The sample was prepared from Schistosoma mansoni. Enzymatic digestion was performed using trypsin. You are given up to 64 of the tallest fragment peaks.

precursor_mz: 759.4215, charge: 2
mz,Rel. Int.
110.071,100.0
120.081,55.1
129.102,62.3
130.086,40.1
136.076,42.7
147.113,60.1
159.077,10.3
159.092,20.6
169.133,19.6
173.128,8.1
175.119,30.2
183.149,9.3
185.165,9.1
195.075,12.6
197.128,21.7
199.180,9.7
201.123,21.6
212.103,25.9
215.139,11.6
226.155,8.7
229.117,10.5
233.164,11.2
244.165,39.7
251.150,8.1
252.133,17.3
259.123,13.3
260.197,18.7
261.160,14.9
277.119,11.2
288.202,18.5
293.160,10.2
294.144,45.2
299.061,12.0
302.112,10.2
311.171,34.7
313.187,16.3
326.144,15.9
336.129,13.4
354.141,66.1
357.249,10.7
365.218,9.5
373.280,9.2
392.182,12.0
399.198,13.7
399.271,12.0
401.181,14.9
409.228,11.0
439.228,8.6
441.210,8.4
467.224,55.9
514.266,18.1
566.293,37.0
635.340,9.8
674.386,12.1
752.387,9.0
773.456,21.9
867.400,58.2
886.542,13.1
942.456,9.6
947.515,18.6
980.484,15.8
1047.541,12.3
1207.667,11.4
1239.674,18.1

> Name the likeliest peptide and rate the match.
NPVFIAQIYDLPK
How sure: very strong
Runners-up: none close

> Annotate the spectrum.
m/z 120.081: imm(F)
m/z 129.102: y1-H2O
m/z 130.086: y1-NH3
m/z 136.076: imm(Y)
m/z 147.113: y1
m/z 195.075: b2-NH3
m/z 212.103: b2
m/z 226.155: y2-H2O
m/z 244.165: y2
m/z 293.160: b3-H2O
m/z 294.144: b3-NH3
m/z 311.171: b3
m/z 313.187: IAQ internal
m/z 357.249: y3
m/z 392.182: IYD internal
m/z 441.210: b4-NH3
m/z 635.340: y5
m/z 947.515: y8
m/z 1207.667: y10

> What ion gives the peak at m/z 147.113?
The signal at m/z 147.113 corresponds to y1, namely the last residue (K), charge 1+.